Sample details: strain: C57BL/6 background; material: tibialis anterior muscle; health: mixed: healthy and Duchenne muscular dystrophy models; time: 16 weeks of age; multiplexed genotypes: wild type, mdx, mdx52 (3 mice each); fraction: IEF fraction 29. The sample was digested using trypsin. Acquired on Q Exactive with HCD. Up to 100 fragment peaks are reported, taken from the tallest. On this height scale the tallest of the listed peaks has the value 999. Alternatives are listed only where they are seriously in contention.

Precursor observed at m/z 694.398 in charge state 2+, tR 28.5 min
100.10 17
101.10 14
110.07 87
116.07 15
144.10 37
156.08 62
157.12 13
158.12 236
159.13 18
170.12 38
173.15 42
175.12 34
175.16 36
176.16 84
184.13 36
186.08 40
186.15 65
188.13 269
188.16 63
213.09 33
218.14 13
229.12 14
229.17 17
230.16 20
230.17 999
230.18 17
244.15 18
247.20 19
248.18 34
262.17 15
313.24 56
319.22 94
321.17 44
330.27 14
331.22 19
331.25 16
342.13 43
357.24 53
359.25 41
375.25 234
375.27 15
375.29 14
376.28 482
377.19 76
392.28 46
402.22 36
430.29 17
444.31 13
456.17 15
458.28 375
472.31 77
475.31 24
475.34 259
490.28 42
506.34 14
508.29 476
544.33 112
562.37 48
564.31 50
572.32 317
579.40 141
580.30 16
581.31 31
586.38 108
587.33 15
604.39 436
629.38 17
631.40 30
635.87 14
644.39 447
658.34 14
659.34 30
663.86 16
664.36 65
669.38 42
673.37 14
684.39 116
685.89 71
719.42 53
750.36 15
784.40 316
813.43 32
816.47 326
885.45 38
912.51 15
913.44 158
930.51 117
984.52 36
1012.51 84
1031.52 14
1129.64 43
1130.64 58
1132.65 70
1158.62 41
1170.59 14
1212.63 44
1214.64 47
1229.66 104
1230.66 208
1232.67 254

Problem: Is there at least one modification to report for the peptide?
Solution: Yes, report a TMT 6/10/11-plex tag on the N-terminus, succinylation on K1 and a TMT 6/10/11-plex tag on K7.

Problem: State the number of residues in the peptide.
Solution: The peptide has 7 residues.

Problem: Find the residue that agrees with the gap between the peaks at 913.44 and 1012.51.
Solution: The gap amounts to 99.07; the matching residue is valine (V) at residue mass 99.07.

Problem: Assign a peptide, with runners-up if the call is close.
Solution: [TMT6plex]-K[Succinyl]NPDEVK[TMT6plex] [fairly confident, 90%]

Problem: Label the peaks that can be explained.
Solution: 376.28 (y1); 475.34 (y2); 604.39 (y3); 719.42 (y4); 816.47 (y5); 930.51 (y6); 458.28 (b1); 572.32 (b2); 669.38 (b3); 784.40 (b4); 913.44 (b5); 1012.51 (b6); 359.25 (y1-NH3); 586.38 (y3-H2O); 912.51 (y6-H2O); 430.29 (a1); 544.33 (a2); 885.45 (a5); 984.52 (a6); 685.89 (precursor-NH3++); 342.13 (internal PDE); 456.17 (internal NPDE); 230.17 (cleaved tag)

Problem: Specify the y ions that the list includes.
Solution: y1, y2, y3, y4, y5 and y6.

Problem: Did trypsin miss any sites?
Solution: None present.

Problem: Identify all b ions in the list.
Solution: b1, b2, b3, b4, b5 and b6.

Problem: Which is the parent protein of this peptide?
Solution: Parvalbumin alpha (Pvalb, P32848), residues 39 to 45.